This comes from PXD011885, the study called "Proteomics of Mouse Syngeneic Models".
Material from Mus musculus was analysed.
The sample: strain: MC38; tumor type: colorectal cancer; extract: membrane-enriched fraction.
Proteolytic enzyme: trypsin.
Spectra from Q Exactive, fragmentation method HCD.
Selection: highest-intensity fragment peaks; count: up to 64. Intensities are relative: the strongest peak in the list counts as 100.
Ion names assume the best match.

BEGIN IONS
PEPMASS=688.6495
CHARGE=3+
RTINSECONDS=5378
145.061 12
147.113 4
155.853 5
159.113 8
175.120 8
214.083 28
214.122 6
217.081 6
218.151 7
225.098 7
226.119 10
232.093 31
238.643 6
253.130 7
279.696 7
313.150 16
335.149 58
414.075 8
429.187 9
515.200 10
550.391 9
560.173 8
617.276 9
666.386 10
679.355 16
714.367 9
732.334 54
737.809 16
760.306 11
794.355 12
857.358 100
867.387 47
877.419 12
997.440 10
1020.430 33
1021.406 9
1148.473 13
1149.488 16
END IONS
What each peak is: 175.120 [y1+ +R], 335.149 [y2+ +C[Carbamidomethyl]], 760.306 [y5+ +FYD], 857.358 [y6+ +P], 429.187 [y6++], 1020.430 [y7+ +Y], 1148.473 [y8+ +Q], 867.387 [y13++], 145.061 [b2+ +SG], 232.093 [b3+ +S], 217.081 [y3-NH3++], 214.083 [b3-H2O+], 313.150 [b4-H2O+], 225.098 [SH internal]
Peptide call: SGSVFLTSHQYPFYDC[Carbamidomethyl]R (prob. 99%)
Calculated monoisotopic mass: 2062.9207 Da
Share of listed intensity explained: 59%
Cleavages seen: 9 of 16
Residues the ladder does not order: S1-G2, F5-H9, F13-D15